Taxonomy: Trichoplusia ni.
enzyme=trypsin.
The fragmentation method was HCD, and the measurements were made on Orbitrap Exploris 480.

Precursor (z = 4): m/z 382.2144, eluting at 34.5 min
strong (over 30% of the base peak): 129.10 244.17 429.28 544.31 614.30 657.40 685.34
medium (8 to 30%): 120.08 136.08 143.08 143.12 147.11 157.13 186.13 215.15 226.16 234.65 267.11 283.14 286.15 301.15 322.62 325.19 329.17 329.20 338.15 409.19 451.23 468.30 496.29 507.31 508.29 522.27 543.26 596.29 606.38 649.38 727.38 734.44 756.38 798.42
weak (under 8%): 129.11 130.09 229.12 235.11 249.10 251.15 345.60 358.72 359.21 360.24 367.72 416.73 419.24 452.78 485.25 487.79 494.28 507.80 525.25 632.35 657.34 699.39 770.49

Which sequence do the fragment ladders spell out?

The 4+ precursor ion, m/z 382.2144, has neutral mass 1524.828 Da.

y ions read from the C-terminal end; the starting point is water plus a proton (19.018):
y1 147.11: +128.09 = K
y2 244.17: +97.06 = P
y4 429.28: +185.11 = a gap that may be G + K (this step gives no order)
y5 544.31: +115.03 = D
y6 657.40: +113.09 = L/I
y7 770.49: +113.09 = L/I
From the last y ion up to MH+: 755.35 = residues not identified by this step

Reading the b ions from the N-terminus, with a proton (1.007) as the start:
b2 143.08: +142.07 = a mass that would fit A + A
b4 409.19: +266.11 = a gap that may be E + H (this step gives no order)
b5 522.27: +113.08 = L/I
b6 685.34: +163.07 = Y
b7 756.38: +71.04 = A

The steps fix [142.07][266.11]LYALLD[185.11]PK, where a mass stands for residues that they leave open. Leu and Ile weigh the same, so both are written L.

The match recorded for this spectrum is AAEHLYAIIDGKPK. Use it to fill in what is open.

142.07 Da is AA, whose residues add up to 142.074.
266.11 Da is EH, whose residues add up to 266.102.
185.11 Da is GK, whose residues add up to 185.116.
Its calculated mass is 1524.830 Da, and the precursor gives 1524.828.

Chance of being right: 99%
Explained peaks:
129.10,y1-H2O
130.09,y1-NH3
136.08,Y immonium
143.08,b2
147.11,y1
186.13,internal-GK
215.15,y4^2
226.16,y2-H2O
229.12,internal-ID
235.11,internal-YA
244.17,y2
249.10,internal-EH-H2O
251.15,internal-HL
267.11,internal-EH
301.15,internal-DGK
329.20,y6^2
338.15,internal-AEH
409.19,b4
429.28,y4
451.23,internal-AEHL
485.25,internal-HLYA
494.28,a5
522.27,b5
543.26,internal-EHLY
544.31,y5
657.34,a6
657.40,y6
685.34,b6
756.38,b7
770.49,y7